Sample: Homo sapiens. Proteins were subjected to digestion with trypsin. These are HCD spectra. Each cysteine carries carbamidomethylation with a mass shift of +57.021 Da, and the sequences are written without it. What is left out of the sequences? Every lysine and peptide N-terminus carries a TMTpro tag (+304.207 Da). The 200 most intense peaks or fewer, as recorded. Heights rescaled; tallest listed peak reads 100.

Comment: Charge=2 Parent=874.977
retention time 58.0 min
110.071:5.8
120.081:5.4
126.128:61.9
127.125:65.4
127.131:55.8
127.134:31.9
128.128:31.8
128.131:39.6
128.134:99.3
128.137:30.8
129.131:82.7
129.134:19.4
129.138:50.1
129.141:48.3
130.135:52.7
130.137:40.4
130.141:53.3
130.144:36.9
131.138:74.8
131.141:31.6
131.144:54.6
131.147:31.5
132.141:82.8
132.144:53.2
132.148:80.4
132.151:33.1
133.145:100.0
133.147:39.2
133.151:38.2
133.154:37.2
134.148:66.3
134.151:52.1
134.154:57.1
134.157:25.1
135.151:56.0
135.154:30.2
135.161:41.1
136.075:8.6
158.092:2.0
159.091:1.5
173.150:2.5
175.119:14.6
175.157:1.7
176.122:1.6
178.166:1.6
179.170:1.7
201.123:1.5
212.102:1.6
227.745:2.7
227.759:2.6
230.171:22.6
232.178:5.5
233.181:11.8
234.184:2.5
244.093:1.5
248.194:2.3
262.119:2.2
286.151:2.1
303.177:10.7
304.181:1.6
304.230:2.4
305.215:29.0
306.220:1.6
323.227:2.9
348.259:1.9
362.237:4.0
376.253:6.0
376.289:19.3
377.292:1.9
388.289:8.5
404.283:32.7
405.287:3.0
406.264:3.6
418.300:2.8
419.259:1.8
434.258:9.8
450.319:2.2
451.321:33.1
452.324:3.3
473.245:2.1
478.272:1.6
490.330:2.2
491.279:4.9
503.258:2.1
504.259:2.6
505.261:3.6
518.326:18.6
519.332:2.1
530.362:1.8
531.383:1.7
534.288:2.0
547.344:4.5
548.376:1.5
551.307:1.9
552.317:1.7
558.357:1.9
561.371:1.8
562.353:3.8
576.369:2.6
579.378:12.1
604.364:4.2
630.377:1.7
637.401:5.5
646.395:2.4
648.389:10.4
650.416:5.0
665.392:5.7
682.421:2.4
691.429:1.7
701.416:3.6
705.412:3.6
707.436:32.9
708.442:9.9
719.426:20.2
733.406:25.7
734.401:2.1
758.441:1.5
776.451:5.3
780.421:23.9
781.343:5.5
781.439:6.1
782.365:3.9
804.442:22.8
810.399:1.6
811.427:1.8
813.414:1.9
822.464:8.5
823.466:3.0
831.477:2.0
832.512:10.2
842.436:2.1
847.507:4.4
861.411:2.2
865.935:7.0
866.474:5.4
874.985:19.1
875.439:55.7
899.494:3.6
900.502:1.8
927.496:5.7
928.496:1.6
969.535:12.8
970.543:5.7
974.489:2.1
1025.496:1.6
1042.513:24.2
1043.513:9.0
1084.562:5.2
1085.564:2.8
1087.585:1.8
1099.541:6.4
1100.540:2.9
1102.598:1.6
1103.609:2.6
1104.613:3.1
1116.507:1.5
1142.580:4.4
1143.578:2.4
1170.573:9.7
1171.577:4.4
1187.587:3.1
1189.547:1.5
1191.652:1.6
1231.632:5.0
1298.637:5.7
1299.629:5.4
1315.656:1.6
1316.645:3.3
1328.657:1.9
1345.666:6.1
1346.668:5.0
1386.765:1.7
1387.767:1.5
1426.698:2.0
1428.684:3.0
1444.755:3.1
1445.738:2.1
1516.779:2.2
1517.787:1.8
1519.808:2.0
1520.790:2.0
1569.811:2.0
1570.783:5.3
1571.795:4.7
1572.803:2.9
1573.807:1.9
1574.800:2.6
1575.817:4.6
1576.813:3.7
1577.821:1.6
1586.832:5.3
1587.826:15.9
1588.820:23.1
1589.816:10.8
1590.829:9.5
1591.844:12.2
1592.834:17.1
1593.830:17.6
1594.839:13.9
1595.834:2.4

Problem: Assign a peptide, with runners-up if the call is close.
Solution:
#1 VNFDFDGAQK (prob. 99%)

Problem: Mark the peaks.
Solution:
reporter ion: 133.145
reporter ion: 128.134
reporter ion: 132.141
reporter ion: 129.131
reporter ion: 132.148
reporter ion: 131.138
reporter ion: 134.148
reporter ion: 127.125
reporter ion: 126.128
reporter ion: 134.154
reporter ion: 135.151
reporter ion: 127.131
reporter ion: 131.144
reporter ion: 130.141
reporter ion: 132.144
reporter ion: 130.135
reporter ion: 134.151
reporter ion: 129.138
reporter ion: 129.141
reporter ion: 135.161
reporter ion: 130.137
reporter ion: 128.131
reporter ion: 133.147
reporter ion: 133.151
reporter ion: 133.154
reporter ion: 130.144
reporter ion: 132.151
y1: 451.321
y4: 707.436
b1: 404.283
reporter ion: 127.134
reporter ion: 128.128
reporter ion: 131.141
reporter ion: 131.147
reporter ion: 128.137
reporter ion: 135.154
cleaved tag: 305.215
reporter ion: 134.157
b6: 1042.513
b4: 780.421
reporter ion: 129.134
a1: 376.289
b2: 518.326
y6: 969.535
y2: 579.378
y4 13C: 708.442
b8: 1170.573
b6 13C: 1043.513
y5: 822.464
b7: 1099.541
y9: 1345.666
b3: 665.392
y6 13C: 970.543
b9: 1298.637
b5: 927.496
a3: 637.401
imm. F: 120.081
precursor-NH3^2: 866.474
y7: 1084.562
y3: 650.416
y9 13C: 1346.668
y8: 1231.632
a8: 1142.580
b8 13C: 1171.577
y2-NH3: 562.353
a5: 899.494
y1 13C: 452.324
b1 13C: 405.287
y5 13C: 823.466
b7 13C: 1100.540
y7 13C: 1085.564
a8 13C: 1143.578
a2: 490.330
internal NF: 262.119
b2 13C: 519.332
y9-NH3: 1328.657
a1 13C: 377.292
a5 13C: 900.502
y2-H2O: 561.371
b6-NH3: 1025.496
b5 13C: 928.496
cleaved tag 13C: 306.220
internal DGA: 244.093

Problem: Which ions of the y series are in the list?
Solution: y1, y2, y3, y4, y5, y6, y7, y8 and y9.

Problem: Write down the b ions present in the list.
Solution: b1, b2, b3, b4, b5, b6, b7, b8 and b9.